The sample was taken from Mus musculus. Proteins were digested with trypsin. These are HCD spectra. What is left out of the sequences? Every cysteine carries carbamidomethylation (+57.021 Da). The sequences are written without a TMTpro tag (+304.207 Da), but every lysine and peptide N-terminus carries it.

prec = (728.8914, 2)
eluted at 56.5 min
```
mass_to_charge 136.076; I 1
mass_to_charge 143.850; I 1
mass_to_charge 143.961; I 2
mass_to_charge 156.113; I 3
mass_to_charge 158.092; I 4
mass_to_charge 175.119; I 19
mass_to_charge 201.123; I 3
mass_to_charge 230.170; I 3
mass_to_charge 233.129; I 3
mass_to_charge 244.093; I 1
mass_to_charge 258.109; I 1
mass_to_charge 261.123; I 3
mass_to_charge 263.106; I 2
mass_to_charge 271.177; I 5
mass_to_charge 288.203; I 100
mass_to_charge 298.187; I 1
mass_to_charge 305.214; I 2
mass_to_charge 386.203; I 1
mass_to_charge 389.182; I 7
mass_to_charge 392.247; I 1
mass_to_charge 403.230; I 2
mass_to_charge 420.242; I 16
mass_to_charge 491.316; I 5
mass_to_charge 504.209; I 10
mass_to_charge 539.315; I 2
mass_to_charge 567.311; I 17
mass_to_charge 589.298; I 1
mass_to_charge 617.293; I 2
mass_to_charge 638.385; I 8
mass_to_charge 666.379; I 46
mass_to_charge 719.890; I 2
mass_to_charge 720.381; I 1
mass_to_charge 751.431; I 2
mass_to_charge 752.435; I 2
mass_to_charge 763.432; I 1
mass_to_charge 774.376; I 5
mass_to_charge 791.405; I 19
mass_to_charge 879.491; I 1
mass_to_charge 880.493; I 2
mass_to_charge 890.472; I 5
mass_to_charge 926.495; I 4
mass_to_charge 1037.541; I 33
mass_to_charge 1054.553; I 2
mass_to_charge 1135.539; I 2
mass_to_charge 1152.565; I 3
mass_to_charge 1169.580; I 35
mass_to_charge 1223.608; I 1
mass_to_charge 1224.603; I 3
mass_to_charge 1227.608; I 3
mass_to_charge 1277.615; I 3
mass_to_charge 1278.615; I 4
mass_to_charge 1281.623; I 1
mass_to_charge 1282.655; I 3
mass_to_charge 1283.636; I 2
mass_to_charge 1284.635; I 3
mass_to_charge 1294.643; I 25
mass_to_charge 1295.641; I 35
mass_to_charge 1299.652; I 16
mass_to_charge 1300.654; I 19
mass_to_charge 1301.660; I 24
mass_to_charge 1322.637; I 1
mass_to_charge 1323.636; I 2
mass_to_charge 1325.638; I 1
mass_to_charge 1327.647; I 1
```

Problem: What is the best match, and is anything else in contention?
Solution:
* DFVPYQDIR, probability 0.99

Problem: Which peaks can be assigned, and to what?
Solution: 288.20 y2+; 666.38 b3+; 1169.58 b7+; 1037.54 y8+; 175.12 y1+; 791.41 y6+; 567.31 b2+; 420.24 b1+; 504.21 int(PYQD); 638.39 a3+; 389.18 int(PYQ); 774.38 y6-NH3+; 271.18 y2-NH3+; 890.47 y7+; 926.50 b5+; 158.09 y1-NH3+; 261.12 int(PY); 233.13 int(PY-CO); 1282.66 b8+; 539.32 a2+; 1054.55 b6+; 403.23 y3+; 305.21 tag ion; 617.29 int(PYQDI); 719.89 parent-H2O++; 244.09 int(QD); 136.08 imm. Y; 763.43 b4+; 720.38 parent-NH3++; 386.20 y3-NH3+; 392.25 a1+